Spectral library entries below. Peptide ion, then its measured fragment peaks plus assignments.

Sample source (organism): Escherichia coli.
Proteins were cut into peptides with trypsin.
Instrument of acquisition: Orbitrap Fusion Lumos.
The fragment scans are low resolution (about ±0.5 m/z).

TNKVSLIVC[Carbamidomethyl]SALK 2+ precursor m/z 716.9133
129.1, 999 y1-H2O;
130.1, 200;
131.1, 61;
133.1, 59;
136.1, 219;
143.1, 92;
147.0, 216 y1;
155.0, 56;
157.1, 111;
158.1, 85;
159.1, 135;
169.1, 70;
171.1, 116;
173.1, 78;
175.2, 139;
181.1, 63;
183.2, 67;
185.1, 150;
186.1, 74;
187.2, 109;
197.1, 95;
198.1, 81;
199.1, 117;
200.1, 85;
201.1, 159;
202.0, 57;
208.1, 87;
209.0, 90;
213.2, 81;
216.1, 195 b2;
218.2, 66;
226.1, 367;
227.1, 89;
228.2, 78;
229.1, 110;
235.2, 57;
240.1, 57;
243.1, 96 y2-NH3;
244.0, 101;
246.2, 61;
254.2, 66;
256.1, 78;
257.1, 92;
260.2, 147 y2;
261.1, 57;
267.1, 62;
269.1, 60;
272.2, 74;
282.2, 209;
284.2, 80;
285.2, 57;
300.2, 96;
301.1, 124;
309.2, 112;
314.2, 202 y3-NH3;
315.1, 80;
319.1, 93;
326.2, 78 b3-H2O;
327.1, 153 b3-NH3;
329.2, 80;
331.2, 101 y3;
341.1, 57;
343.2, 72;
344.2, 72 b3;
353.2, 69;
359.2, 110;
370.2, 97;
371.2, 57;
381.2, 69;
383.3, 73;
385.2, 72;
398.2, 65;
399.2, 72;
400.1, 149;
412.1, 75;
413.2, 142;
418.3, 161 y4;
425.2, 87 b4-H2O;
426.2, 81;
432.1, 99;
440.2, 139;
441.3, 61;
443.2, 168 b4;
452.2, 73 y8^2;
487.2, 92;
503.2, 81;
525.2, 74;
529.2, 58;
531.2, 61;
536.3, 59;
553.3, 73;
578.3, 160 y5;
601.3, 62;
603.3, 72;
677.3, 143 y6;
790.4, 98 y7;
903.5, 61 y8;
990.5, 181 y9;
991.5, 79 y9 13C;
1089.5, 69 y10
Conf.: 0.99

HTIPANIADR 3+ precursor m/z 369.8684
110.1, 192 imm(H);
112.1, 72;
113.1, 26;
115.1, 55;
116.1, 75;
120.1, 112 b2^2;
129.1, 107;
130.1, 80;
136.0, 81;
141.1, 62;
147.1, 98;
149.0, 999;
150.0, 186;
155.1, 64;
157.1, 44 y1-H2O;
158.1, 241 y1-NH3;
166.1, 56;
167.1, 224;
168.0, 54;
169.1, 44;
175.1, 524 y1;
183.1, 58;
185.1, 42;
187.1, 70;
195.1, 113;
196.1, 36;
197.1, 27;
199.2, 49;
200.2, 71;
201.1, 41;
207.2, 42;
209.2, 66;
211.1, 40 a2;
212.1, 49;
213.1, 45;
221.1, 78;
225.1, 87 b4^2;
226.0, 53;
227.1, 37;
228.2, 27;
229.1, 56;
235.1, 28;
237.1, 68;
238.1, 43;
239.1, 330 b2;
240.1, 104;
241.0, 30;
251.2, 27;
254.2, 61;
255.1, 76;
256.1, 36;
258.0, 34;
262.1, 35;
267.1, 28;
272.3, 57;
273.2, 101 y2-NH3;
277.6, 29;
281.1, 354;
282.1, 230;
283.1, 96;
284.1, 47;
290.2, 306 y2;
291.2, 73;
294.0, 28;
298.1, 29;
298.6, 42;
299.0, 301;
299.6, 37;
300.1, 195;
306.2, 57;
308.2, 149;
309.1, 42;
310.2, 36;
316.2, 145;
327.1, 34;
335.1, 29;
338.1, 29;
343.2, 27 y3-H2O;
344.1, 56;
348.2, 42;
351.3, 32;
352.1, 418 b3;
353.1, 70 b3 13C;
361.2, 316 y3;
362.2, 47 y3 13C;
364.2, 36;
375.2, 39;
389.2, 29;
404.2, 31;
474.3, 91 y4;
504.2, 37;
512.2, 31;
520.2, 34 b5;
526.2, 45;
551.3, 49;
571.2, 58;
588.2, 43 y5;
608.3, 42;
775.3, 26;
1000.2, 86
Conf.: 0.99